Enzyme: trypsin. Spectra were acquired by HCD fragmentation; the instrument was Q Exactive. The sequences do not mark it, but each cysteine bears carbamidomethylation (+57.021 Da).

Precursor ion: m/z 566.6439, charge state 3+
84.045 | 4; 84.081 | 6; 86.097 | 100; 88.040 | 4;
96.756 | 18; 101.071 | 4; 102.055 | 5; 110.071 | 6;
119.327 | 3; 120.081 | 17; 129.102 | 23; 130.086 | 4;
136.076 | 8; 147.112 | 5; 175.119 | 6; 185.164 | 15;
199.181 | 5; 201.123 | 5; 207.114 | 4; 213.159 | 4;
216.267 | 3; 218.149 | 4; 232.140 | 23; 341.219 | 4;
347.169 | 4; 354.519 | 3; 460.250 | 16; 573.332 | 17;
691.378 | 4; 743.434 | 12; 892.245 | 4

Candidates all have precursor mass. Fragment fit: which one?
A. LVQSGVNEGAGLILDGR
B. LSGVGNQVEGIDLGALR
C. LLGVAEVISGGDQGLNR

Answer: A (LVQSGVNEGAGLILDGR). Count of matched b and y ions: 8 for A, 2 for B and 1 for C.

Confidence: 0.99
Peak labels: 84.045 is immonium E-H2O, 86.097 is immonium L/I, 88.040 is immonium D, 101.071 is immonium Q, 102.055 is immonium E, 175.119 is y(1), 185.164 is a(2), 213.159 is b(2), 232.140 is y(2), 341.219 is b(3), 347.169 is y(3), 460.250 is y(4), 573.332 is y(5), 743.434 is y(7)